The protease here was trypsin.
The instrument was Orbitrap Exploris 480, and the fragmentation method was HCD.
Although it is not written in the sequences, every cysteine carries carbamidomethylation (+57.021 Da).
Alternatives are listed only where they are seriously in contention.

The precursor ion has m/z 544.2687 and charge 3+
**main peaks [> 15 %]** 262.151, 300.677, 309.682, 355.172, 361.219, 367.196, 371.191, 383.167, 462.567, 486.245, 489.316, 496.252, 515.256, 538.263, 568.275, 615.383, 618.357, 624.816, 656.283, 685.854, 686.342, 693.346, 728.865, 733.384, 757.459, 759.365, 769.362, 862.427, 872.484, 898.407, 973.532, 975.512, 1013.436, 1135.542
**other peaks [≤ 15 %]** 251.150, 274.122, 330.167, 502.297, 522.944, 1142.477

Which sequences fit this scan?
#1 SSAHLCLEDEKVSR, very high, 99%

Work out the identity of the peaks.
m/z 262.151: y2
m/z 361.219: y3
m/z 489.316: y4
m/z 618.357: y5
m/z 309.682: y5++
m/z 733.384: y6
m/z 367.196: y6++
m/z 862.427: y7
m/z 975.512: y8
m/z 1135.542: y9
m/z 568.275: y9++
m/z 624.816: y10++
m/z 693.346: y11++
m/z 462.567: y11+++
m/z 728.865: y12++
m/z 486.245: y12+++
m/z 515.256: y13+++
m/z 383.167: b4
m/z 496.252: b5
m/z 656.283: b6
m/z 769.362: b7
m/z 898.407: b8
m/z 1013.436: b9
m/z 1142.477: b10
m/z 300.677: y5-H2O++
m/z 355.172: a4
m/z 538.263: precursor-H2O+++
m/z 251.150: HL internal
m/z 274.122: LC internal